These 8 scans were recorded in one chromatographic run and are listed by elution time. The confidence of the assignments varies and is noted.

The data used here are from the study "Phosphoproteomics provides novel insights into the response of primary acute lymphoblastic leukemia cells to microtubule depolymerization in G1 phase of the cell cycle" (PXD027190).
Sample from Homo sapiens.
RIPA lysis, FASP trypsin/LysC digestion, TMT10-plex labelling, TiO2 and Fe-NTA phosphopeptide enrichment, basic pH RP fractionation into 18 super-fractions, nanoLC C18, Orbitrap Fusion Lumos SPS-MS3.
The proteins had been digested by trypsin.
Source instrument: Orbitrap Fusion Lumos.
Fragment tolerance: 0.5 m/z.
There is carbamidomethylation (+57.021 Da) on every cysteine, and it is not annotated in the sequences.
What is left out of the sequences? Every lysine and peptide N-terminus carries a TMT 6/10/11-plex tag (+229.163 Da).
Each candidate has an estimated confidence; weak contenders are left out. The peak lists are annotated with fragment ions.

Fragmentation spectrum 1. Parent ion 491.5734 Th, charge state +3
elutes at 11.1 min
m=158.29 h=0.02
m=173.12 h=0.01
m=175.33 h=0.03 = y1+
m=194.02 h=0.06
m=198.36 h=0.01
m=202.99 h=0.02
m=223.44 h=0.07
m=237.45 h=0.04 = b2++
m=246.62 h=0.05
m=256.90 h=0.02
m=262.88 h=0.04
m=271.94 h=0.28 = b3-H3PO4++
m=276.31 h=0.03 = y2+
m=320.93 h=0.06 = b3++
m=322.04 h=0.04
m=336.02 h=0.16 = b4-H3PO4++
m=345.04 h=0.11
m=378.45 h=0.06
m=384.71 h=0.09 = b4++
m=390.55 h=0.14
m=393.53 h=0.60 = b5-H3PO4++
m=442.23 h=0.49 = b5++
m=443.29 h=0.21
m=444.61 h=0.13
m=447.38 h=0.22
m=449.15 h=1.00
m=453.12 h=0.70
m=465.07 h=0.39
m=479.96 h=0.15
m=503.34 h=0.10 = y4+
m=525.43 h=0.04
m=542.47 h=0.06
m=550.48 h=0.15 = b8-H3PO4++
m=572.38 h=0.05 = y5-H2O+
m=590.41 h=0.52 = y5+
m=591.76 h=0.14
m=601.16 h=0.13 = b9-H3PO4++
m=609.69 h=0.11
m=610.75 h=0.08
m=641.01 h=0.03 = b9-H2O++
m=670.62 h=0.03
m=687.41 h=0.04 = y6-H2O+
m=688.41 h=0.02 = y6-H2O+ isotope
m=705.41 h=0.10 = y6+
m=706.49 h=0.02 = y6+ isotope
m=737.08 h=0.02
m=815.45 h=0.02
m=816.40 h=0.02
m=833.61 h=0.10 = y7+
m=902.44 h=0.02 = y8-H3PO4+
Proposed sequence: RSS[Phospho]QDSLNTR
Confidence: 0.75
Alternative assignments: RS[Phospho]SQDSLNTR (prob. 0.25)
The fragments leave the site open.
Protein: E3 ubiquitin-protein ligase MARCHF7 (MARCHF7, Q9H992)
Location: 298-307
Measured neutral mass: 1471.698 Da

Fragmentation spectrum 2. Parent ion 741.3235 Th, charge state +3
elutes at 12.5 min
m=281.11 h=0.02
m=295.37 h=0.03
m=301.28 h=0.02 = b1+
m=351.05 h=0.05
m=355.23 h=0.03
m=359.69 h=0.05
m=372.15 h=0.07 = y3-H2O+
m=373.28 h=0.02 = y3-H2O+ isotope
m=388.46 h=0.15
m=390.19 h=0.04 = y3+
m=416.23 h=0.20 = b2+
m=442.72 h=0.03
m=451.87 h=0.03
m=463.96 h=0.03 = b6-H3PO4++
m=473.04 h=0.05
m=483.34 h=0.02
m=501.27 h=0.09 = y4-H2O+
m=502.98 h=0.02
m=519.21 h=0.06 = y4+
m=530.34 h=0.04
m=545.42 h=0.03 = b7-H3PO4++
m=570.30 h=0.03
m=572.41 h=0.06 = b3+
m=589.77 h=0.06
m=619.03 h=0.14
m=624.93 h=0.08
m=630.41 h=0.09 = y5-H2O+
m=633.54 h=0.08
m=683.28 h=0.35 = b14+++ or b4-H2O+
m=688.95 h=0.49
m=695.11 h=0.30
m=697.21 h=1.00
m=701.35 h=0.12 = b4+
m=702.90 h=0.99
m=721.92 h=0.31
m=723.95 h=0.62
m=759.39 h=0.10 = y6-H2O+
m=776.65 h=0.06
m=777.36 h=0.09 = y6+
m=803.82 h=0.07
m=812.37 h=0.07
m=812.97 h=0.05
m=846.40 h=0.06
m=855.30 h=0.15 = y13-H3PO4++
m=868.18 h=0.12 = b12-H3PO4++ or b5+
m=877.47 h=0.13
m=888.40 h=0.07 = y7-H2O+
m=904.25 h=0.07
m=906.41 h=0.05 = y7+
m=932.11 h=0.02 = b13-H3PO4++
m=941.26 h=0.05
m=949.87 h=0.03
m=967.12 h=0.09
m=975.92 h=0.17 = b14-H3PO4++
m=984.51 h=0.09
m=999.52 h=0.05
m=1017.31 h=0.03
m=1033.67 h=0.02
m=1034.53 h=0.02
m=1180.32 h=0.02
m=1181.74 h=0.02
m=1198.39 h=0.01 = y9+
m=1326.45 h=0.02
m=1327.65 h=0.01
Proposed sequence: ADRES[Phospho]RYEEEEEQSR
Confidence: 0.85
Alternative assignments: ADRESRYEEEEEQS[Phospho]R (prob. 0.10)
The fragments leave the site open.
Calculated monoisotopic mass: 2220.9487 Da
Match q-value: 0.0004
Protein: FACT complex subunit SPT16 (SUPT16H, Q9Y5B9)
Location: 1000-1014
Measured neutral mass: 2220.949 Da

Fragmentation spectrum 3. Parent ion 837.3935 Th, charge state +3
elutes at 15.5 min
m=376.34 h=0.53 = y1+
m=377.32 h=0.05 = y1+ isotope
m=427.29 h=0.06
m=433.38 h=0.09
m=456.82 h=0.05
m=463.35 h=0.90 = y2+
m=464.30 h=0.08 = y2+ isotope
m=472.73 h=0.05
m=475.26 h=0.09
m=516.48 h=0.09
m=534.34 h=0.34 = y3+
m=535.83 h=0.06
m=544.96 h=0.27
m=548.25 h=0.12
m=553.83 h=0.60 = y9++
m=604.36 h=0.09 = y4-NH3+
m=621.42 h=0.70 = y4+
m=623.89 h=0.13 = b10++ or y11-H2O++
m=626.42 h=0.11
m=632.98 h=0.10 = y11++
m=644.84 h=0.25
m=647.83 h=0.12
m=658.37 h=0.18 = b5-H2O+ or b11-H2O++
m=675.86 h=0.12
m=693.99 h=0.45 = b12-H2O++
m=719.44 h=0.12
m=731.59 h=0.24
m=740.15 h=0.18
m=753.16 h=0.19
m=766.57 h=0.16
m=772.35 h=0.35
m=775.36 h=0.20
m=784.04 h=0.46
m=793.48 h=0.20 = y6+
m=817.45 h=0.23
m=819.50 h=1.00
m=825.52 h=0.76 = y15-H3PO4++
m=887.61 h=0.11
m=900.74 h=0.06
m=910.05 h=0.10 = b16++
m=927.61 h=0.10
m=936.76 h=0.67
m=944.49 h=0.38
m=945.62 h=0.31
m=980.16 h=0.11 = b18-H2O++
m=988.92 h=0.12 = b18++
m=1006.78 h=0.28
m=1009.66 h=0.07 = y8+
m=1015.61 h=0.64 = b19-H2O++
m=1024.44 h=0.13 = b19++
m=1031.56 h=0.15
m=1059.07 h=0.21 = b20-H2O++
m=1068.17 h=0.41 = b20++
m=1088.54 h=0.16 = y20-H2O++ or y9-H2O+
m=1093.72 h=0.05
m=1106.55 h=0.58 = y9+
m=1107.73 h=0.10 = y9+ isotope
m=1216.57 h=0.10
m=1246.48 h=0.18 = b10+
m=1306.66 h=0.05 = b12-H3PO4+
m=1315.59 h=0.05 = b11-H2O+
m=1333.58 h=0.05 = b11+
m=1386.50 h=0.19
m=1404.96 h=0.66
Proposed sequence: SSQGSSS[Phospho]STQSAPSETASASK
Confidence: 0.25
Alternative assignments: SSQGSSSS[Phospho]TQSAPSETASASK (prob. 0.20); SSQGSS[Phospho]SSTQSAPSETASASK (prob. 0.20); SS[Phospho]QGSSSSTQSAPSETASASK (prob. 0.15)
The fragments leave the site open.
Measured neutral mass: 2509.159 Da

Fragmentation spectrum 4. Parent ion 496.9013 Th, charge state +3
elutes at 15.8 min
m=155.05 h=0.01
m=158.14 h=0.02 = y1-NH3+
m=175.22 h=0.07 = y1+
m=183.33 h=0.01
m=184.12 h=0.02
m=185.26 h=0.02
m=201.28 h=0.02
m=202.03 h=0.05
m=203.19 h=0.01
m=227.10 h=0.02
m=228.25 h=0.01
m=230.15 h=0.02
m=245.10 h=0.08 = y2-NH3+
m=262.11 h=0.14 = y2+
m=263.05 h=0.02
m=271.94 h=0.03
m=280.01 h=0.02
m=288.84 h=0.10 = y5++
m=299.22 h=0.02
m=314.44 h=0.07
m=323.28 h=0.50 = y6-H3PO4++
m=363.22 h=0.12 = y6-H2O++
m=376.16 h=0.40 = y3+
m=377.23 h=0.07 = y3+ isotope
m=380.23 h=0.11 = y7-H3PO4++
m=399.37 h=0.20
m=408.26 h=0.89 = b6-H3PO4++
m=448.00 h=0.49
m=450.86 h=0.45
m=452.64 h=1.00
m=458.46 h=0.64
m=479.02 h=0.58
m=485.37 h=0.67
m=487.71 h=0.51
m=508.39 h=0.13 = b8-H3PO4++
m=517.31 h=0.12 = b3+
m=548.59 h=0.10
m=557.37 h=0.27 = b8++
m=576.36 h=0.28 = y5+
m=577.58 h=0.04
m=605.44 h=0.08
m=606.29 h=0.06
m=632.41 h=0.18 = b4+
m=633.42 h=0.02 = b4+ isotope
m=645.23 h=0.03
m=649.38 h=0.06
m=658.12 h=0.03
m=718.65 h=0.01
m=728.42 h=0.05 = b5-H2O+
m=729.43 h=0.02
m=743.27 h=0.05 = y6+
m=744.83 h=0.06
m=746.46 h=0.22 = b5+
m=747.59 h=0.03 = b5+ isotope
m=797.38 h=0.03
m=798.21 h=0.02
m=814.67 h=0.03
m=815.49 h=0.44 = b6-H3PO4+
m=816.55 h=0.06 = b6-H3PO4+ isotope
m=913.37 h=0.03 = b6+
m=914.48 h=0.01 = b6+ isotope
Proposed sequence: TVSDNS[Phospho]LSNSR
Confidence: 0.95
Calculated monoisotopic mass: 1487.6820 Da
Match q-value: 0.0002
Protein: Formin-binding protein 1 (FNBP1, Q96RU3)
Location: 294-304
Measured neutral mass: 1487.682 Da

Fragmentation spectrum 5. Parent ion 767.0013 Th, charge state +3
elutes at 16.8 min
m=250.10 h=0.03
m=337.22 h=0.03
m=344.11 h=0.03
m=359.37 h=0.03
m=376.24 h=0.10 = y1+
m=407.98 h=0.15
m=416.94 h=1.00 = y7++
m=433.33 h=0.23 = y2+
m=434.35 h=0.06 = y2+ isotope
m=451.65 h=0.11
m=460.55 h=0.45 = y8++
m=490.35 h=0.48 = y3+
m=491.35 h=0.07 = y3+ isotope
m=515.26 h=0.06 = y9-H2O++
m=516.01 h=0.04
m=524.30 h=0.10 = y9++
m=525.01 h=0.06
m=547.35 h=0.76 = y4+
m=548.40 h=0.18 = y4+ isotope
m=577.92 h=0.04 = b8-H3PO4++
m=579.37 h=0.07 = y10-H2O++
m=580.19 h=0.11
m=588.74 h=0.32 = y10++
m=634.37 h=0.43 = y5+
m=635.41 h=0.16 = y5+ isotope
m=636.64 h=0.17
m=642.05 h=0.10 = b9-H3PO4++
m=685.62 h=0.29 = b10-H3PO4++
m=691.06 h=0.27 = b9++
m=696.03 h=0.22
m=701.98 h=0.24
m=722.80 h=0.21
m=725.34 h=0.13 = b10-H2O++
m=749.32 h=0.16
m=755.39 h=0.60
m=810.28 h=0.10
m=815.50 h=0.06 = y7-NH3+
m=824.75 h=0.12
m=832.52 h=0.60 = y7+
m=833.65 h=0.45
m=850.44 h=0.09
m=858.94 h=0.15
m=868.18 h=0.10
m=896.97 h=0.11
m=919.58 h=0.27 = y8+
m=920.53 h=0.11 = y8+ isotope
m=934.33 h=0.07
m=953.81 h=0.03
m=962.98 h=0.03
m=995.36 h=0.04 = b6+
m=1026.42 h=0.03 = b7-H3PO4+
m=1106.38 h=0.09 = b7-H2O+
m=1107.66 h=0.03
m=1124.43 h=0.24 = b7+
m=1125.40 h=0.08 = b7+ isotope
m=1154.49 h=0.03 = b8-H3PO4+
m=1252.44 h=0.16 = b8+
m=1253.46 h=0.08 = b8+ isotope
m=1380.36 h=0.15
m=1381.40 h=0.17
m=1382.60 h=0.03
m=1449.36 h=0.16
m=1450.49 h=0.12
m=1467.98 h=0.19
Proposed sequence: S[Phospho]QSS[Phospho]DTEQQSPTSGGGK
Confidence: 0.35
Alternative assignments: SQS[Phospho]S[Phospho]DTEQQSPTSGGGK (prob. 0.30); S[Phospho]QS[Phospho]SDTEQQSPTSGGGK (prob. 0.25)
The fragments leave the site open.
Protein: Eukaryotic translation initiation factor 4B (EIF4B, P23588)
Location: 495-511
Measured neutral mass: 2297.982 Da

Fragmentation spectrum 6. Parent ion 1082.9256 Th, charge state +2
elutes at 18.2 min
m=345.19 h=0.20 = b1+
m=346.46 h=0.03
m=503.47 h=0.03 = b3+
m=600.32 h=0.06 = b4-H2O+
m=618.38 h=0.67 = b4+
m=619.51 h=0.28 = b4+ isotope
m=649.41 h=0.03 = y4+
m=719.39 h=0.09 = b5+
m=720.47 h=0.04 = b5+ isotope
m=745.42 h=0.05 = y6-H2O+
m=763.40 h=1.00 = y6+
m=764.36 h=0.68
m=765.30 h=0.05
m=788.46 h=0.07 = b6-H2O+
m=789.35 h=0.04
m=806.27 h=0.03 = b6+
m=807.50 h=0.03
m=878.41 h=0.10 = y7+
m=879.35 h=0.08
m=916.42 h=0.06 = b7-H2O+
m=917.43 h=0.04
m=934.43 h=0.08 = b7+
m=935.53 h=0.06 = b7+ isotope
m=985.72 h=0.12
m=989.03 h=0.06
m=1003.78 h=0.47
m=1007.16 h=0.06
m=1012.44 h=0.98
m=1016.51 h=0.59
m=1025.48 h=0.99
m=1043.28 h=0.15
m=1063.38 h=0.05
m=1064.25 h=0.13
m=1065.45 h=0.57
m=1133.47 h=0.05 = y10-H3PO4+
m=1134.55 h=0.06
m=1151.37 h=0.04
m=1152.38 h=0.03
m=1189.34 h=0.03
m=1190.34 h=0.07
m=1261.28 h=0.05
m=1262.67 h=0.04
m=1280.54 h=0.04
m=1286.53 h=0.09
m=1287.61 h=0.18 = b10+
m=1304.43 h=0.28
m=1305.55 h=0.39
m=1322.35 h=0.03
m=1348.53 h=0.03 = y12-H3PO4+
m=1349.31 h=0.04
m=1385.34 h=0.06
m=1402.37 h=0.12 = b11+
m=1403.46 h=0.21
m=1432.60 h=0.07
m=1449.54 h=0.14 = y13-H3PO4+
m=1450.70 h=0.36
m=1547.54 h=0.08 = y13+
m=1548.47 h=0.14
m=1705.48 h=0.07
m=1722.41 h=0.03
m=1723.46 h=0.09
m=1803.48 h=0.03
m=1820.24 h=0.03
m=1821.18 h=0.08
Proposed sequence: DGTDTSQS[Phospho]GEDGGCWQR
Confidence: 0.90
Alternative assignments: DGTDTS[Phospho]QSGEDGGCWQR (prob. 0.05)
The fragments leave the site open.
Calculated monoisotopic mass: 2163.8367 Da
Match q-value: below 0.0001
Protein: Bromodomain-containing protein 7 (BRD7, Q9NPI1)
Location: 258-274
Measured neutral mass: 2163.837 Da

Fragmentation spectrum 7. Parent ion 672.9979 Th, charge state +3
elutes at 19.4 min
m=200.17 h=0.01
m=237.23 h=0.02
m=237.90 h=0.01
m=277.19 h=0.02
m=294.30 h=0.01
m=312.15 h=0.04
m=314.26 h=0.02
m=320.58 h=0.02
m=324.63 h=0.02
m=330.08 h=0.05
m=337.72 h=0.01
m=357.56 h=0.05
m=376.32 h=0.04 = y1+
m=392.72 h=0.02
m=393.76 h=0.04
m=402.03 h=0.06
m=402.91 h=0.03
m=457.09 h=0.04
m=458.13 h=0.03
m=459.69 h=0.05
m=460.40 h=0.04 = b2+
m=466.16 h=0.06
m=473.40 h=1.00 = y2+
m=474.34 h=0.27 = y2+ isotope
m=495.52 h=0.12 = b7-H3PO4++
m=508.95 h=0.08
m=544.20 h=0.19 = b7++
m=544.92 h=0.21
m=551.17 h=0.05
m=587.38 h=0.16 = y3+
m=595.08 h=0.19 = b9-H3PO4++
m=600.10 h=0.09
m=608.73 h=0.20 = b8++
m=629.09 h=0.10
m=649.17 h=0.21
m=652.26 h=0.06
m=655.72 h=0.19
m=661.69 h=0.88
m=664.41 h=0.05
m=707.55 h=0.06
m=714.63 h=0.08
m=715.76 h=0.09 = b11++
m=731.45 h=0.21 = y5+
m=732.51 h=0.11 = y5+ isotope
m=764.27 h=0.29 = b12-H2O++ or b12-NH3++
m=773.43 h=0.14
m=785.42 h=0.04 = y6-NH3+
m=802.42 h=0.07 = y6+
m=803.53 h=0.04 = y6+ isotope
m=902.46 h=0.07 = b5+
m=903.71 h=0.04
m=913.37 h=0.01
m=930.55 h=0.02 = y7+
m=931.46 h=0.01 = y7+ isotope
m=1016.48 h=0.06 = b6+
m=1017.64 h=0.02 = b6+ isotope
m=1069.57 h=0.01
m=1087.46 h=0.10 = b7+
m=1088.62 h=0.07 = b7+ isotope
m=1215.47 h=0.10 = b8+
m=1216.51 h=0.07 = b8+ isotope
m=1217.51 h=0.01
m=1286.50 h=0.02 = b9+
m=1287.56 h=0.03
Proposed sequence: TES[Phospho]FQNAQAGSNPK
Confidence: 0.95
Alternative assignments: T[Phospho]ESFQNAQAGSNPK (prob. 0.05)
The fragments leave the site open.
Calculated monoisotopic mass: 2015.9719 Da
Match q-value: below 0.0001
Protein: A-kinase anchor protein 1, mitochondrial (AKAP1, Q92667)
Location: 590-603
Measured neutral mass: 2015.972 Da

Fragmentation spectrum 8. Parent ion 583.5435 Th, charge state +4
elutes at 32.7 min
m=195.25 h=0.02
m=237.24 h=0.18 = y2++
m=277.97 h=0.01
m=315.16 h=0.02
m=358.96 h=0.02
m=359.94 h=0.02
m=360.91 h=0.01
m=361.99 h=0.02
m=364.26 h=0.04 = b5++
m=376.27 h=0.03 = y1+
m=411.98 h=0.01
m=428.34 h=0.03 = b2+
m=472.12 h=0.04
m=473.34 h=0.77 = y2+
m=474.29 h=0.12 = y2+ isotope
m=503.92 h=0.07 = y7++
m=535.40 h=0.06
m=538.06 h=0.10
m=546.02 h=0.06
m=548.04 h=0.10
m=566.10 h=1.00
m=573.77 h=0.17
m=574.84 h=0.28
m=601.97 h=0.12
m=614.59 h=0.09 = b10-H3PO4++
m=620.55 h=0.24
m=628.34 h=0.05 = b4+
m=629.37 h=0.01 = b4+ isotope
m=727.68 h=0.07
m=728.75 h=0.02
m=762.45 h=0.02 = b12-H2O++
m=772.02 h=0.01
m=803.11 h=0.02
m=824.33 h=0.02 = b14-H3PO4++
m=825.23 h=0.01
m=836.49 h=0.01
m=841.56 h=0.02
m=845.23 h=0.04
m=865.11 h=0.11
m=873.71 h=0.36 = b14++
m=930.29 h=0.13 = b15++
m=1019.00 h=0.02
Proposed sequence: VVEAVNS[Phospho]DSDSEFGIPK
Confidence: 0.40
Alternative assignments: VVEAVNSDS[Phospho]DSEFGIPK (prob. 0.35); VVEAVNSDSDS[Phospho]EFGIPK (prob. 0.15)
The fragments leave the site open.
Protein: DNA topoisomerase 2-beta (TOP2B, Q02880)
Location: 1516-1532
Measured neutral mass: 2330.145 Da